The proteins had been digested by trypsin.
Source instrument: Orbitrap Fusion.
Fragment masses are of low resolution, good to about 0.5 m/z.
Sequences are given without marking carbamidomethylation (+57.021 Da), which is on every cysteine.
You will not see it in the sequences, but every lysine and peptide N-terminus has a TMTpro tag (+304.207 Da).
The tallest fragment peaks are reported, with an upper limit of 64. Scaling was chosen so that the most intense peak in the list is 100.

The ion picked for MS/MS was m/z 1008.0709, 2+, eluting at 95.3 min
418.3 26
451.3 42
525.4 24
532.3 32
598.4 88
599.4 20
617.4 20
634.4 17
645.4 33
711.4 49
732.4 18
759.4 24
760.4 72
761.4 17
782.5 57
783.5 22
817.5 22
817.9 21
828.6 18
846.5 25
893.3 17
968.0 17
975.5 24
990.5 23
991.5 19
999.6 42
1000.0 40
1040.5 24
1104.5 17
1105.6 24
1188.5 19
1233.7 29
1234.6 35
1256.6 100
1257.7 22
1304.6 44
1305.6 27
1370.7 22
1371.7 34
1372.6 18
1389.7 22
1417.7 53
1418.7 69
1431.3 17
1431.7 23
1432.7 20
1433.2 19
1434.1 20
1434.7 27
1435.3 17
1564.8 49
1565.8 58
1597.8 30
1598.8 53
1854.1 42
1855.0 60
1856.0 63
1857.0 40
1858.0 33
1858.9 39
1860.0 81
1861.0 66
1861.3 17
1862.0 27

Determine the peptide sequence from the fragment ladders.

The precursor sits at m/z 1008.0709 with charge 2+, so the neutral mass is 2014.127 Da.

y ions, from the C-terminus, starting at water plus a proton (19.018):
y1 451.3: +432.3 = K(+304.21)
y2 598.4: +147.1 = F
y3 711.4: +113.0 = L/I
y4 782.5: +71.1 = A
y6 1040.5: +258.0 = maybe E + E
y8 1256.6: +216.1 = maybe D + T, or E + S; order not shown
y9 1370.7: +114.1 = N
y11 1597.8: +227.1 = maybe A + R, or L/I + N, or Q + V; order not shown
Beyond the last y ion, up to the whole peptide (MH+): 417.3 = L/I with the terminal +304.21

b ladder, read from the N-terminal end, beginning with a proton (1.007):
b1 418.3: +417.3 = L/I with the terminal +304.21
b2 532.3: +114.0 = N
b3 645.4: +113.1 = L/I
b4 759.4: +114.0 = N
b5 846.5: +87.1 = S
b6 975.5: +129.0 = E
b7 1104.5: +129.0 = E
b8 1233.7: +129.2 = E
b9 1304.6: +70.9 = A
b10 1417.7: +113.1 = L/I
b11 1564.8: +147.1 = F
From the final b ion to the whole peptide (MH+ minus water): 432.3 = K(+304.21)

matched_peptide = INLNSEEEALFK; calculated_mass = 2014.123 Da. The ladders do not distinguish L from I.

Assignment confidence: 0.99
Annotation: 418.3 = b1, 451.3 = y1, 532.3 = b2, 598.4 = y2, 599.4 = y2 isotope, 617.4 = a3, 645.4 = b3, 711.4 = y3, 759.4 = b4, 782.5 = y4, 783.5 = y4 isotope, 828.6 = b5-H2O, 846.5 = b5, 975.5 = b6, 1000.0 = p-NH3^2+, 1040.5 = y6, 1104.5 = b7, 1233.7 = b8, 1256.6 = y8, 1257.7 = y8 isotope, 1304.6 = b9, 1305.6 = b9 isotope, 1370.7 = y9, 1389.7 = a10, 1417.7 = b10, 1564.8 = b11, 1565.8 = b11 isotope, 1597.8 = y11